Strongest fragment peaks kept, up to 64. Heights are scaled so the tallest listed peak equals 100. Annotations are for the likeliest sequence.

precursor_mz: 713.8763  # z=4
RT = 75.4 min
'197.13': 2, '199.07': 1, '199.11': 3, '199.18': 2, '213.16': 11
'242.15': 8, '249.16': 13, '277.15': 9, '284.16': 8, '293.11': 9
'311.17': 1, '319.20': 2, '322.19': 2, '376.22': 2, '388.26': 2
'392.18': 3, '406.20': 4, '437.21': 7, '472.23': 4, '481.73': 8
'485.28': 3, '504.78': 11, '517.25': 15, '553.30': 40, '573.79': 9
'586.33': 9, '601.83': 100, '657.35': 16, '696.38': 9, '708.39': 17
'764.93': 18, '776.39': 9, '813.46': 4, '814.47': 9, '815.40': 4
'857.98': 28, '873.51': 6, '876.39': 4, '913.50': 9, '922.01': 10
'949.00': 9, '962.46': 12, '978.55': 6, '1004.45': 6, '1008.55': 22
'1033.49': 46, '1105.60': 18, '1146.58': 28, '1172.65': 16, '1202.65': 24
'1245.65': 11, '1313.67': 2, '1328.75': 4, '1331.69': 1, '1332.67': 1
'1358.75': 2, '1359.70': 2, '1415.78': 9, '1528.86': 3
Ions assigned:
* 388.26 = y3
* 1008.55 = y9
* 504.78 = y9^2
* 1105.60 = y10
* 553.30 = y10^2
* 1202.65 = y11
* 601.83 = y11^2
* 1331.69 = y12
* 322.19 = b3
* 437.21 = b4
* 776.39 = b7
* 962.46 = b9
* 481.73 = b9^2
* 1033.49 = b10
* 517.25 = b10^2
* 1146.58 = b11
* 573.79 = b11^2
* 1245.65 = b12
* 657.35 = y12-18^2
* 213.16 = internal LV
* 242.15 = internal QL
* 249.16 = internal LY-28
* 277.15 = internal LY
* 293.11 = internal YE
* 376.22 = internal VLY
* 406.20 = internal LYE
Plausible peptides: {"ALHDPLEEGALVLYEPPPLSAHDQLK": 0.99}
Precursor mass error: +0.2 ppm
Matched intensity: 67%
Bond coverage: 12 of 25
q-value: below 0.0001
Organism: Mus musculus
Observed mass: 2851.476 Da
Order not fixed by the main ion series: A1-H3, P5-E7, E8-G9, L13-Y14, P18-D23, Q24-K26

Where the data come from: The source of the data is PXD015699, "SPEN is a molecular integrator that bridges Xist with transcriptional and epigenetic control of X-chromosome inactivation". Source organism: Mus musculus. Conditions of this sample: material: nuclear extract; extract: GFP-trap immunoprecipitate. The digestion used trypsin. Note that the data were acquired on Q Exactive HF-X with HCD fragmentation.